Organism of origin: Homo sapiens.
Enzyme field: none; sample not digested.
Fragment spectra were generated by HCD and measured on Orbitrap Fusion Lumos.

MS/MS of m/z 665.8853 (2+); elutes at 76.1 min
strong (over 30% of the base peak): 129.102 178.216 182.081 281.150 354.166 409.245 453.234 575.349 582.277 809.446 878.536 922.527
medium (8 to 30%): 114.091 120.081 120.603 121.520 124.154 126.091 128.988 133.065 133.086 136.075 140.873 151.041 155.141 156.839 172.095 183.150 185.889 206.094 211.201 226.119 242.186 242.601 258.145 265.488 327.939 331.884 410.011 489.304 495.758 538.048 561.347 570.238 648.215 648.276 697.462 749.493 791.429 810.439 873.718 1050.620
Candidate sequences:
* [Gln->pyro-Glu]-QEIVEKVIKVY | secure
Chemical formula: C63H103N13O18
Theoretical neutral mass: 1329.7544 Da
Share of listed intensity explained: 47%
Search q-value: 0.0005
From protein: NEDD4-binding protein 1 (N4BP1, O75113)
Protein's organism: Homo sapiens
Fragment matches:
182.081	y1
281.150	y2
409.245	y3
749.493	y6
878.536	y7
489.304	y8^2
354.166	b3
453.234	b4
582.277	b5
809.446	b7
922.527	b8
1050.620	b9
575.349	b10^2
791.429	b7-H2O
242.186	int(IK)
258.145	int(EK)
136.075	Imm-Y